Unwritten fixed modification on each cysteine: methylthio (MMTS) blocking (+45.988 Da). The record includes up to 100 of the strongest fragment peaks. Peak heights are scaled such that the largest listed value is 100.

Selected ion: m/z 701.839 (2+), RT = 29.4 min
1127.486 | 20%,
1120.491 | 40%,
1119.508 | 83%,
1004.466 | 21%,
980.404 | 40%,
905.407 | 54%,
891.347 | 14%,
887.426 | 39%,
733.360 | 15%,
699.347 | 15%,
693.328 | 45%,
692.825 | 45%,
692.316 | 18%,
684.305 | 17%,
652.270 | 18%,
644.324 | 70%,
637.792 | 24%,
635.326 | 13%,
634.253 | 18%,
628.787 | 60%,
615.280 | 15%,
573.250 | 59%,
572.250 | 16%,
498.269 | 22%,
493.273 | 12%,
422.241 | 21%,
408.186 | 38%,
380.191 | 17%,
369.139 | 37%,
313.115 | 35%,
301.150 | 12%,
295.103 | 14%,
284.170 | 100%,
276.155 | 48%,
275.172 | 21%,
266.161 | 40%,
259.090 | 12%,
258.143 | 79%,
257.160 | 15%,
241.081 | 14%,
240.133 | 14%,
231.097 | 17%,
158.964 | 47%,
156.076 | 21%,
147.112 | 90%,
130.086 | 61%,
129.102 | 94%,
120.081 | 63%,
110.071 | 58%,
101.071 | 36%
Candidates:
1) DFRGEGKDVDHK (90%)
PTMs: none
Theoretical neutral mass: 1401.6637 Da
Explained intensity: 52%
Order not shown by the fragments: F2-D8
Identified fragments: 110.071 [immonium H], 120.081 [immonium F], 129.102 [y1-H2O], 130.086 [y1-NH3], 147.112 [y1], 266.161 [y2-H2O], 284.170 [y2], 301.150 [int. GKD], 498.269 [y4], 628.787 [b11(2+)], 635.326 [y11-H2O(2+)], 644.324 [y11(2+)], 692.825 [parent-H2O(2+)], 693.328 [parent-NH3(2+)], 905.407 [b8], 1004.466 [b9], 1119.508 [b10]
Apparently also in the isolation window: EEQQHQEAFQK [z=2] - 259.090 [b2], 275.172 [y2], 422.241 [y3], 493.273 [y4], 652.270 [b5], 980.404 [b8]

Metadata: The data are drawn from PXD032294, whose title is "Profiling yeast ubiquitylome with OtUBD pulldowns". Species of origin: Saccharomyces cerevisiae. Conditions of this sample: material: whole cell lysate, affinity pulldown eluate; medium: YPD; time: mid-exponential phase. Proteins were proteolysed with trypsin. The instrument in this experiment was Q Exactive.